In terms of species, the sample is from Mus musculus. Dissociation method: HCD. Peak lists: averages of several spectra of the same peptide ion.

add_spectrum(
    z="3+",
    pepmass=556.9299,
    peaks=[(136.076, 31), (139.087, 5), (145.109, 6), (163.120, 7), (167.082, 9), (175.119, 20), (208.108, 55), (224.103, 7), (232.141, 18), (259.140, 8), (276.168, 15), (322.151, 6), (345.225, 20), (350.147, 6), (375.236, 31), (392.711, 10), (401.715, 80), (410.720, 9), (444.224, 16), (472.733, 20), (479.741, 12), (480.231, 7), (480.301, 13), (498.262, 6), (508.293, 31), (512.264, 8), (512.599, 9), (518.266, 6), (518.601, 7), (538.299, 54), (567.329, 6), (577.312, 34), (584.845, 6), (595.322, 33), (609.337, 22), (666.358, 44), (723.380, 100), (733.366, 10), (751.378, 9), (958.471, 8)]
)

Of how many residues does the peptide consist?
The peptide has 14 residues.

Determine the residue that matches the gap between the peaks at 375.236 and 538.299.
The spacing of 163.063 matches tyrosine (Y), whose residue mass is 163.063.

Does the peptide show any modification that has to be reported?
Yes. Present: an iTRAQ 4-plex tag on the N-terminus and phosphorylation on S6.

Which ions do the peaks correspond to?
136.076 -> imm. Y, 145.109 -> tag ion, 175.119 -> y1, 232.141 -> b1, 259.140 -> y2-NH3, 276.168 -> y2, 345.225 -> b2, 375.236 -> y3, 401.715 -> y8-H2O++, 410.720 -> y8++, 508.293 -> b3, 538.299 -> y4, 567.329 -> a4, 577.312 -> b4-H2O, 595.322 -> b4, 609.337 -> y5, 666.358 -> y6, 723.380 -> y7, 751.378 -> b6-H3PO4

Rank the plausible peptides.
{"[iTRAQ4plex]-SLYSSS[Phospho]PGGAYVTR": "85%", "[iTRAQ4plex]-SLYSS[Phospho]SPGGAYVTR": "15%"}